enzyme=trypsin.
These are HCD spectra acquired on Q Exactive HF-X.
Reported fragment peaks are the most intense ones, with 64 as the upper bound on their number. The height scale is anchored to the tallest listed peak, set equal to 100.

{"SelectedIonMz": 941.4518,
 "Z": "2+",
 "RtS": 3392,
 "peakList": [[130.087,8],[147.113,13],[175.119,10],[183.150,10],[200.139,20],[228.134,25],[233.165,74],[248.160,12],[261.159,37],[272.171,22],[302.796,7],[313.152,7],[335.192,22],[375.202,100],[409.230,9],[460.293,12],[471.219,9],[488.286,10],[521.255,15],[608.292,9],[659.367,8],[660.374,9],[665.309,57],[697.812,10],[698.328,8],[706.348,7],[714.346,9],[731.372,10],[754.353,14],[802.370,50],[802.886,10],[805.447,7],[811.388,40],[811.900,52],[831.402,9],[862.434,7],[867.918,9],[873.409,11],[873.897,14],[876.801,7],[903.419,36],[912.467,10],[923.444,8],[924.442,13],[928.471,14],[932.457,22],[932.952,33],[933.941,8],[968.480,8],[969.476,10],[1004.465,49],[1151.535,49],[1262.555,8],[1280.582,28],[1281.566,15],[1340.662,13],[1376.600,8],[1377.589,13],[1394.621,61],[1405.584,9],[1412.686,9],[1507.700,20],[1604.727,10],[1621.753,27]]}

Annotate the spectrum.
147.113: y1 +K | 248.160: y2 +T | 335.192: y3 +S | 521.255: y5 +GE | 608.292: y6 +S | 665.309: y7 +G | 802.370: y8 +H | 903.419: y9 +T | 1004.465: y10 +T | 1151.535: y11 +F | 1280.582: y12 +E | 1394.621: y13 +N | 697.812: y13²⁺ | 1507.700: y14 +L | 754.353: y14²⁺ | 1621.753: y15 +N | 867.918: y16²⁺ +I | 261.159: b2 +FI | 375.202: b3 +N | 488.286: b4 +L | 731.372: b6 +NE | 130.087: y1-NH3 | 1262.555: y12-H2O | 1376.600: y13-H2O | 1377.589: y13-NH3 | 1604.727: y15-NH3 | 714.346: b6-NH3 | 233.165: a2 | 460.293: a4 | 932.457: prec-H2O²⁺ | 200.139: internal IN-CO | 228.134: internal IN | 471.219: internal NLNE | 932.952: prec-H2O²⁺ isotope

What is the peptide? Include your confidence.
FINLNEFTTHGSGESTK 99%

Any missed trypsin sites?
Zero.

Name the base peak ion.
mz=375.202; ion=b3; description=the first 3 residues (FIN), charge 1+

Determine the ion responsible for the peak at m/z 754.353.
The peak at m/z 754.353 belongs to y14²⁺, i.e. the last 14 residues (LNEFTTHGSGESTK), charge 2+.

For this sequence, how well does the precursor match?
The m/z should be 941.4525 in theory, so the error is -0.7 ppm.